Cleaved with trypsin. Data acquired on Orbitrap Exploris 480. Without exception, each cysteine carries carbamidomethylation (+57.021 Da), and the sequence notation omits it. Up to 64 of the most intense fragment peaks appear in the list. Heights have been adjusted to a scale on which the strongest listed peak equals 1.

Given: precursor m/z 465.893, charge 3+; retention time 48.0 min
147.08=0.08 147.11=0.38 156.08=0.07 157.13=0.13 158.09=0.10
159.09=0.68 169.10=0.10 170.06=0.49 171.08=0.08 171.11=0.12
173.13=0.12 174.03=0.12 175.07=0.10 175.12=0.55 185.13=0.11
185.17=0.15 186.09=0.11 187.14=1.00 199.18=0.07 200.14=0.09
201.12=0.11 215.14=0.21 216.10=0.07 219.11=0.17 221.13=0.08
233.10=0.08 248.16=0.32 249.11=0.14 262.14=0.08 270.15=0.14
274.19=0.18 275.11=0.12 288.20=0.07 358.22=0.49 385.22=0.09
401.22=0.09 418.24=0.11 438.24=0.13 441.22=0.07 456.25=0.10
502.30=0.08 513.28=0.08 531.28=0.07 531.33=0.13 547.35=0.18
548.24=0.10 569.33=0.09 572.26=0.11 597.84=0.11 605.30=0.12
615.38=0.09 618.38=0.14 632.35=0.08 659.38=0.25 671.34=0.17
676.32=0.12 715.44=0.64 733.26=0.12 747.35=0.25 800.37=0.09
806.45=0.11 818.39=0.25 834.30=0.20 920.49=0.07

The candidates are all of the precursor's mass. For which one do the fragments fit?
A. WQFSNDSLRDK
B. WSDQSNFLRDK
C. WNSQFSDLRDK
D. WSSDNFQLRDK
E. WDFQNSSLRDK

D; WSSDNFQLRDK.

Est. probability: 99%
Labelled peaks: 147.11 y1; 159.09 imm(W); 262.14 y2; 401.22 y3-NH3; 418.24 y3; 531.33 y4; 605.30 y10²⁺; 659.38 y5; 806.45 y6; 920.49 y7